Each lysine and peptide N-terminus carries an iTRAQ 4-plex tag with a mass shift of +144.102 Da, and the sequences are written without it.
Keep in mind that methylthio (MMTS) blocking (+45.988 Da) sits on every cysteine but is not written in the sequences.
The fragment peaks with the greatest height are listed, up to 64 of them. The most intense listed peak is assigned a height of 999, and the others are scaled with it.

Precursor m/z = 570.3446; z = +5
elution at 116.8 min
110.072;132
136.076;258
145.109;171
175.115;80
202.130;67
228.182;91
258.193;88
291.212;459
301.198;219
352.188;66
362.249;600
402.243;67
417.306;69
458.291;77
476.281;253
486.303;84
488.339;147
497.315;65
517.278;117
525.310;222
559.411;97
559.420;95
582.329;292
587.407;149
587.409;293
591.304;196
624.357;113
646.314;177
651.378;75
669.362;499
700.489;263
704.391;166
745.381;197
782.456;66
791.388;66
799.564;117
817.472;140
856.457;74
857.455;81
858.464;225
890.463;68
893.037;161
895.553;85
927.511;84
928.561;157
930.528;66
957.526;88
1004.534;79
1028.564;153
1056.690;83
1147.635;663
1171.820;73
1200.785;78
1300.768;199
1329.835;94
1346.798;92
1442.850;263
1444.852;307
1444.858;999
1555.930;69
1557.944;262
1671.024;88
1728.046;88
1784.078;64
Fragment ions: 136.076 is imm(Y), 145.109 is intact tag, 291.212 is y1, 362.249 is y2, 402.243 is int. EK, 417.306 is b1, 488.339 is b2, 525.310 is y3, 559.411 is a3, 582.329 is y4, 587.409 is b3, 646.314 is int. EKED, 669.362 is y5, 700.489 is b4, 799.564 is b5, 893.037 is b13^2, 928.561 is b14^2, 1200.785 is b7, 1329.835 is b8, 1444.858 is b9, 1557.944 is b10, 1671.024 is b11, 1728.046 is b12
Rank 1: KAVIVEKEDILGGAPIISGYAK
How sure: very strong, 99%
Modified residues: only the fixed ones; Elemental formula: C120[13C]12H223N29[15N]4O35; Theoretical neutral mass: 2846.6968 Da; Mass error: -3.6 ppm; Explained intensity: 51%; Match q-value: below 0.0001; Protein match: CoB--CoM heterodisulfide reductase iron-sulfur subunit A family protein (DN052_09120, A0A2W1KMS7); Protein's organism: Acidithiobacillus ferrooxidans; Neutral mass: 2846.687 Da; Order not fixed by the main ion series: E6-K7, P15-I17
Likely co-fragmented peptide: LVEHKHDVVILLDSITR (4+, m/z 569.59): 175.115 is y1, 476.281 is y4, 486.303 is b3, 591.304 is y5, 704.391 is y6, 817.472 is y7, 895.553 is b5, 1147.635 is b7

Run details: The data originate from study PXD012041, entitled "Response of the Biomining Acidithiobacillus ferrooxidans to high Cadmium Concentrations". Origin (species): Acidithiobacillus ferrooxidans ATCC 53993. The sample: strain: ATCC 53993; material: cells; itraq mix: control (114), adapted to 100 mM CdSO4 (115), 60 min shock in 75 mM CdSO4 (116). The protease here was trypsin. Which instrument? TripleTOF 5600.